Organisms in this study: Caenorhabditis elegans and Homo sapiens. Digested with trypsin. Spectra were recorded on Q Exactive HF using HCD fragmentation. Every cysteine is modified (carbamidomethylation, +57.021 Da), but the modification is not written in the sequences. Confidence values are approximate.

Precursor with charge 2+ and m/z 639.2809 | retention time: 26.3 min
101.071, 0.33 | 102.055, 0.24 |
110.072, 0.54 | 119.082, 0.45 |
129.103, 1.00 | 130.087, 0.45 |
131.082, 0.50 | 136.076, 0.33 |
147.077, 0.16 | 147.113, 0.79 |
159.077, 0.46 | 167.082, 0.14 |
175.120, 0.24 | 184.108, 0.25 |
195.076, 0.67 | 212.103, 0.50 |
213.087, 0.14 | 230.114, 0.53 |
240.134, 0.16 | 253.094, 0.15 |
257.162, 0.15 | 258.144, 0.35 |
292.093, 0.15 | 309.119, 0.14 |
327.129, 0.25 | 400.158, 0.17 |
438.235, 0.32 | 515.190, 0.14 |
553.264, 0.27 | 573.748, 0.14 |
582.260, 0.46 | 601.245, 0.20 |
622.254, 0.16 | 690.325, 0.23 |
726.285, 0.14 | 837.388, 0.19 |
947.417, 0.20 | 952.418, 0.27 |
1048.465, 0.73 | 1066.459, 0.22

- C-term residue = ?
  Lysine, i.e. K.

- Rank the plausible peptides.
    NPNDFHDYQK (confidence 0.99)

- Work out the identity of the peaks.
  m/z 101.071: imm. Q
m/z 110.072: imm. H
m/z 129.103: y1-H2O
m/z 130.087: y1-NH3
m/z 136.076: imm. Y
m/z 147.113: y1
m/z 184.108: a2
m/z 195.076: b2-NH3
m/z 212.103: b2
m/z 253.094: internal HD
m/z 257.162: y2-H2O
m/z 258.144: y2-NH3
m/z 309.119: b3-NH3
m/z 327.129: internal PND
m/z 438.235: y3
m/z 515.190: internal DFHD
m/z 553.264: y4
m/z 573.748: y9-NH3^2
m/z 582.260: y9^2
m/z 690.325: y5
m/z 726.285: internal PNDFHD
m/z 837.388: y6
m/z 952.418: y7
m/z 1066.459: y8

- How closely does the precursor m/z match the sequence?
  By calculation the m/z is 639.2809, which means an error of 0.0 ppm.

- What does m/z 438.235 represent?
  The ion at m/z 438.235 is y3, corresponding to the last 3 residues (YQK), charge 1+.

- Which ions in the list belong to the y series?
  y1, y3, y4, y5, y6, y7, y8 and y9.